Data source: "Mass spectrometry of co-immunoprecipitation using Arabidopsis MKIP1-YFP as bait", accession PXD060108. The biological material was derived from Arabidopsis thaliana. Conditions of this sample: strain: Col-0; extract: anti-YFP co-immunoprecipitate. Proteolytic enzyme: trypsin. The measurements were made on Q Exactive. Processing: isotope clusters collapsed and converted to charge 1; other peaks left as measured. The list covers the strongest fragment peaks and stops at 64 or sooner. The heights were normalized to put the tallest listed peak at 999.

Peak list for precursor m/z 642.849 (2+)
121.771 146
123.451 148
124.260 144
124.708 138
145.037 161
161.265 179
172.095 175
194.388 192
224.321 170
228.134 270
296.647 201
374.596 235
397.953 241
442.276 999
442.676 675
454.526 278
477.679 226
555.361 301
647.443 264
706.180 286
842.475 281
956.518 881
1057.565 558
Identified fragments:
| m/z | ion |
|---|---|
| 442.276 | y4 |
| 956.518 | y10 |
| 1057.565 | y11 |
| 555.361 | y5 |
| 842.475 | y8 |
| 228.134 | b2 |
Possible identities:
1) LNTGGGTEIGPLR (good)
Chemical formula: C54H93N17O19; Cleavages seen: 5 of 12; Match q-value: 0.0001; Order taken from the database: L1-N2, G6-E8, G10-R13